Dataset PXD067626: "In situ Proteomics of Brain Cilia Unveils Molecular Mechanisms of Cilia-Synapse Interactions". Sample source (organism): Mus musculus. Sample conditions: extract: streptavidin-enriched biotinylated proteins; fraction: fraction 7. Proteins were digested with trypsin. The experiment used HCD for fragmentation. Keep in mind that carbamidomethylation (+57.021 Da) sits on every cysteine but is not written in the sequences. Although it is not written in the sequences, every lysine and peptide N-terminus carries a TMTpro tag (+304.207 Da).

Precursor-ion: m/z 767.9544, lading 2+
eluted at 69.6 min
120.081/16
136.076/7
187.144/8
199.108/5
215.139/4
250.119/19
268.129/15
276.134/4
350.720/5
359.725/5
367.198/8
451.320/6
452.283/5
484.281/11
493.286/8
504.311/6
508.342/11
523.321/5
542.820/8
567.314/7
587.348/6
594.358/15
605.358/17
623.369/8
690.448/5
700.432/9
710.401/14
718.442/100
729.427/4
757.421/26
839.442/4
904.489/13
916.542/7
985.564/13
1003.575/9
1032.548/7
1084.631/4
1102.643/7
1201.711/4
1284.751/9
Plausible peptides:
- AQTLPTSVVTIT	firm
Calculated mass: 1533.8939 Da
Backbone bonds with an ion: 7 of 11
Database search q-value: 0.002
Protein: Spectrin beta chain, non-erythrocytic 1 (Sptbn1, Q62261)
Residues: 2325-2336
Neutral mass: 1533.894 Da
Specificity: one end was not made by the enzyme
Annotated peaks: internal-PT (199.11) | y2-H2O (215.14) | b2 (504.31) | b3-H2O (587.35) | b3 (605.36) | a4 (690.45) | b4-H2O (700.43) | b4 (718.44) | b6 (916.54) | b7-H2O (985.56) | b7 (1003.58) | b8-H2O (1084.63) | b8 (1102.64) | b9 (1201.71) | b10-H2O (1284.75)